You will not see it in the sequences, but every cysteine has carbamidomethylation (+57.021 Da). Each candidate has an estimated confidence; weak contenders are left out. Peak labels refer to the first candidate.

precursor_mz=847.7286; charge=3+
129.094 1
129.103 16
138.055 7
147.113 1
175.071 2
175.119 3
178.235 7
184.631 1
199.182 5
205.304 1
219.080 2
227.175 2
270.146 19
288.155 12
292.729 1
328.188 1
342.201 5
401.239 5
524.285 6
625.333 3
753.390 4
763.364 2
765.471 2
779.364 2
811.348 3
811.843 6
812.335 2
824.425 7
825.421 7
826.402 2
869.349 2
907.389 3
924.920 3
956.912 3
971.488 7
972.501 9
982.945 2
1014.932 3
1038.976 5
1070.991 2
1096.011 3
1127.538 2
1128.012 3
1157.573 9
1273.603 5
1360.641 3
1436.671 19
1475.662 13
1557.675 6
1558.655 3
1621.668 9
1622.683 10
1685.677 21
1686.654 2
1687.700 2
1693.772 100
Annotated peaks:
y1 +K 147.113
y13 1685.677
y14++ +K 907.389
y15++ +V 956.912
y17++ +LD 1070.991
y18++ +L 1127.538
b2 +SS 175.071
b3 +I 288.155
b4 +L 401.239
y1-H2O 129.103
y6-CH4SO 763.364
y13-CH4SO 1621.668
y15-CH4SO++ 924.920
y17-CH4SO++ 1038.976
b3-H2O 270.146
precursor-CH4SO+++ 826.402
y13-CH4SO isotope 1622.683
Candidates, best first:
1. SSILLDVKPWDDETDM(+15.99)KEM(+15.99)EK 90%
Chemical formula: C108H173N25O41S2
Theoretical neutral mass: 2540.1662 Da
Share of listed intensity explained: 30%
Bonds covered: 7 of 20
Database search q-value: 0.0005
Protein: Elongation factor 1-beta' (LOC113507643, A0A7E5WZM8)
Taxon: Trichoplusia ni

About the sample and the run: The study's record names Spodoptera frugiperda and Trichoplusia ni. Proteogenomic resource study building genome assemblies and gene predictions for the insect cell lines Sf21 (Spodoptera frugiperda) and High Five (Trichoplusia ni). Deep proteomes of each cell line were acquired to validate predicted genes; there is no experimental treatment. Conditions of this sample: strain: High Five; material: cells; extract: tryptic peptides, high pH reversed-phase prefractionated; method: MaxQuant Andromeda peak list, HCD FTMS. Peptides were produced with trypsin as the protease. Peaks come from MaxQuant's processed lists, in which most multiply charged fragments are given as 1+.